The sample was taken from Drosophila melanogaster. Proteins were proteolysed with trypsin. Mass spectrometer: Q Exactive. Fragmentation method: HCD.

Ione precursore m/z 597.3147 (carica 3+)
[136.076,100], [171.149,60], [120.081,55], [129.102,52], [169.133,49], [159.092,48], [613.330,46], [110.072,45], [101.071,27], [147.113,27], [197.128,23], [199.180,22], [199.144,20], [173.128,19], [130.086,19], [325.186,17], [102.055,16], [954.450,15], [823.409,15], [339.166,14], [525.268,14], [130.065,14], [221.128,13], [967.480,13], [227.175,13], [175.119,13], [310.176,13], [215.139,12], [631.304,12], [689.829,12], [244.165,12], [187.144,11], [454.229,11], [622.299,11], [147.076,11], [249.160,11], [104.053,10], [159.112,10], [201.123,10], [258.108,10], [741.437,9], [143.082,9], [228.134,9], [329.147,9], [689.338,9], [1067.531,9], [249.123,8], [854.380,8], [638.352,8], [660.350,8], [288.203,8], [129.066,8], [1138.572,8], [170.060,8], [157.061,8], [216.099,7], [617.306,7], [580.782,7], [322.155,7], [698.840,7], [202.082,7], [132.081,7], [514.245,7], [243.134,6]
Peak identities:
y1 +K: 147.113
y2 +Y: 310.176
y5 +NHV: 660.350
y6 +Y: 823.409
y7 +M: 954.450
y8 +L: 1067.531
y9 +A: 1138.572
b2 +VV: 199.144
y1-H2O: 129.102
y1-NH3: 130.086
y2-NH3 2+: 147.076
y11-H2O 2+: 689.338
y11-NH3 2+: 689.829
a2: 171.149
internal PVQ: 325.186
internal QEA: 329.147
internal PVQE: 454.229
internal PVQEA: 525.268
internal PVQEAL: 638.352
imm Q: 101.071
imm E: 102.055
imm M: 104.053
imm H: 110.072
imm Y: 136.076
Peptide: VVPVQEALMYNHVYK - almost certain, 99%
Chemical formula: C83H128N20O22S; Monoisotopic mass: 1788.9233 Da; Precursor error: -0.6 ppm; Intensity explained: 48%; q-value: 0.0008; From protein: LD14127p (Polr1E, Q9VE94); Precursor neutral mass: 1788.922 Da; Stretches of unproven order: P3-E6, N11-V13